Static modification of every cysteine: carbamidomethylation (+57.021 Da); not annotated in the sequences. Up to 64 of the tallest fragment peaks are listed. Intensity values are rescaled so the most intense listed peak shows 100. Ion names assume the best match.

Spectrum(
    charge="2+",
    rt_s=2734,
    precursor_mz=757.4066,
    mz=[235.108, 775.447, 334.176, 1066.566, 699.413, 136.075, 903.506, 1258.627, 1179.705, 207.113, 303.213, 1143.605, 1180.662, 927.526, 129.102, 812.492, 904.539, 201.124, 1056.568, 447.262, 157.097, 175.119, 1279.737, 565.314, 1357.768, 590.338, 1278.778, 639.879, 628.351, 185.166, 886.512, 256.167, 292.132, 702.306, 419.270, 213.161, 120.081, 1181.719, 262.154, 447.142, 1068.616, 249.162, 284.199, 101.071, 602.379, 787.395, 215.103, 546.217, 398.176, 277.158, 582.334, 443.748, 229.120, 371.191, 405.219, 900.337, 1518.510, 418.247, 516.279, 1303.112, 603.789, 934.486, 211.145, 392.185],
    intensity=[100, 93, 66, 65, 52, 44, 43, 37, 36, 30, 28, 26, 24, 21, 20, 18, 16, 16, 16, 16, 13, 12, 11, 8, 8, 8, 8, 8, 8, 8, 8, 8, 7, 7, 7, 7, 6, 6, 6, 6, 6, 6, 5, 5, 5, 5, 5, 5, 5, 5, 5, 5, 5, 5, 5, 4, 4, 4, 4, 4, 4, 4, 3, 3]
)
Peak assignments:
175.119 → y1
303.213 → y2
418.247 → y3
565.314 → y4
775.447 → y6
903.506 → y7
1066.566 → y8
590.338 → y9++
235.108 → b2
334.176 → b3
447.262 → b4
443.748 → y7-NH3++
207.113 → a2
185.166 → internal VL-CO
211.145 → internal PL
213.161 → internal VL
284.199 → internal AVL
292.132 → internal YQ
101.071 → Q immonium
120.081 → F immonium
136.075 → Y immonium
Leading candidate: YAVLYQPLFDKR at M+1, strong
Calculated monoisotopic mass: 1511.8136 Da; Protein: Nucleosome assembly protein 1-like 1 (NAP1L1, P55209); Residues: 106-117; Taxon: Homo sapiens; Order not fixed by the main ion series: Y1-A2, P7-L8

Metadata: Source species: Homo sapiens. The protease here was trypsin. These are HCD spectra.